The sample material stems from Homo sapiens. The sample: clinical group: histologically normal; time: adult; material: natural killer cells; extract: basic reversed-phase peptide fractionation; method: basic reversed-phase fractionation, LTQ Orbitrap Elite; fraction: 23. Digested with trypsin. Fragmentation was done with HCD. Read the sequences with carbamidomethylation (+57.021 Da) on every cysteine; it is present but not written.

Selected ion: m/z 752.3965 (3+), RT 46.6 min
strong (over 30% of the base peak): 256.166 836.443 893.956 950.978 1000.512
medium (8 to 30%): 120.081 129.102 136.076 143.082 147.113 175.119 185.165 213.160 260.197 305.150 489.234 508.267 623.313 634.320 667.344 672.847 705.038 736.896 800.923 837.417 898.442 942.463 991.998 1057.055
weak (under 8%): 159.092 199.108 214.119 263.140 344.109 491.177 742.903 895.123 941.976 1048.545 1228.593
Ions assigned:
  143.082 b1
  175.119 y1
  185.165 internal LV-CO
  213.160 internal LV
  214.119 internal VN
  256.166 b2
  508.267 y8++
  623.313 y10++
  634.320 y16+++
  667.344 y17+++
  672.847 y11++
  705.038 y18+++
  736.896 y12++
  800.923 y13++
  836.443 y14++
  893.956 y15++
  941.976 y16-H2O++
  942.463 y16-NH3++
  950.978 y16++
  991.998 y17-NH3++
  1000.512 y17++
  1048.545 y18-NH3++
  1057.055 y18++
  1228.593 y10-NH3
Peptide: (carb)-VLVNDAQKVTEGQQERLER 0.99
Chemical formula: C93H159N31O34
Monoisotopic mass: 2254.1666 Da
Residues whose order the peaks leave open: T10-E11, G12-E18